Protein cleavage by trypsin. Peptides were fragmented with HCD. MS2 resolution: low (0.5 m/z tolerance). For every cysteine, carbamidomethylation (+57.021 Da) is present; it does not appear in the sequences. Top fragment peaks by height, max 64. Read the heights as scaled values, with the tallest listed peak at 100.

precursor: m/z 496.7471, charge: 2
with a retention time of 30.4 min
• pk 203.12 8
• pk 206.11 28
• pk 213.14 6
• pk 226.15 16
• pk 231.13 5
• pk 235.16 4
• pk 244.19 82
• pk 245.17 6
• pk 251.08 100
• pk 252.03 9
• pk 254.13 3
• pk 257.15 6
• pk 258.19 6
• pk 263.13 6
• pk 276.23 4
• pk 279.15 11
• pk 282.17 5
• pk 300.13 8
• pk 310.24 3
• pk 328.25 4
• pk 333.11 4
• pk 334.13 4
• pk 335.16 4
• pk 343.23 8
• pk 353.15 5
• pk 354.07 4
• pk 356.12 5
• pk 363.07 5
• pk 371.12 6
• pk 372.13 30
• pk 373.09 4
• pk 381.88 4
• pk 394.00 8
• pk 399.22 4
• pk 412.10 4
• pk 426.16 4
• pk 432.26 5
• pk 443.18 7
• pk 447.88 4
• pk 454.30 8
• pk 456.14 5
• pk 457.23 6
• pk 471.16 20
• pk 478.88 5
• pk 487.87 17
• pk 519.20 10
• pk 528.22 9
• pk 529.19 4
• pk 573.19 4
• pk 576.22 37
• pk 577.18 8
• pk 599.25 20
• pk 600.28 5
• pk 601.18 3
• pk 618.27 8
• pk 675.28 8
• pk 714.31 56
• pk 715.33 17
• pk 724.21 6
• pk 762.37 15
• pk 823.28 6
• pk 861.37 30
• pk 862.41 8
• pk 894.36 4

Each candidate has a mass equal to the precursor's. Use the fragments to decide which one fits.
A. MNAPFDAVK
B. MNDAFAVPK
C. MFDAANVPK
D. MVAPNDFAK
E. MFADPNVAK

C. For the b and y ions, the match counts are 2 for A, 4 for B, 10 for C, 5 for D and 4 for E.

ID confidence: confident, 99%
Ions assigned: 251.08 -> a2 | 244.19 -> y2 | 714.31 -> y7 | 861.37 -> y8 | 599.25 -> y6 | 715.33 -> y7 iso1 | 487.87 -> precursor-H2O++ | 226.15 -> y2-H2O | 279.15 -> b2 | 528.22 -> y5 | 394.00 -> b3 | 300.13 -> y6++ | 862.41 -> y8 iso1 | 343.23 -> y3 | 457.23 -> y4 | 600.28 -> y6 iso1 | 529.19 -> y5 iso1